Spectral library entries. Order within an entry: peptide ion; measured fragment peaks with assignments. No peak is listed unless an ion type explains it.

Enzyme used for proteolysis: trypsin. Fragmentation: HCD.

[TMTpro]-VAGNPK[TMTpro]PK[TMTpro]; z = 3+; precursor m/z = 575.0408
305.215 32 tag ion
376.288 17 a1
404.283 35 b1
451.320 17 y1
475.321 13 b2
530.363 15 y2-H2O
532.342 11 b3
539.368 20 y4(2+)
548.373 100 y2
588.374 17 b6(2+)
618.390 9 a4
646.385 42 b4
660.418 9 y7(2+)
Confidence: very strong, 99%

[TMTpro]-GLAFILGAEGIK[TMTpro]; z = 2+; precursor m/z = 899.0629
305.214 19 tag ion
362.236 29 b1
447.325 13 a2
451.320 71 y1
475.320 43 b2
518.363 8 a3
546.357 64 b3
564.404 13 y2
621.426 47 y3
665.431 17 a4
693.426 100 b4
750.469 18 y4
778.514 14 a5
806.510 73 b5
821.505 16 y5
878.527 52 y6
919.594 42 b6
976.616 20 b7
991.611 41 y7
1047.652 17 b8
1104.695 16 y8
1176.695 20 b9
1233.718 17 b10
1251.762 12 y9
1322.799 8 y10
1346.800 9 b11
Confidence: very strong, 99%

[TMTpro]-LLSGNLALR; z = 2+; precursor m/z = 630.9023
112.087 10 R-NH3 immonium
158.093 19 y1-NH3
175.119 100 y1
271.177 17 y2-NH3
288.203 9 y2
305.215 25 tag ion
372.188 9 internal LSGN
390.304 20 a1
418.299 61 b1
531.384 22 b2
569.342 9 y5-NH3
618.414 12 b3
675.435 12 b4
730.422 22 y7
789.480 66 b5
843.506 39 y8
902.563 18 b6
973.602 25 b7
Confidence: very strong, 99%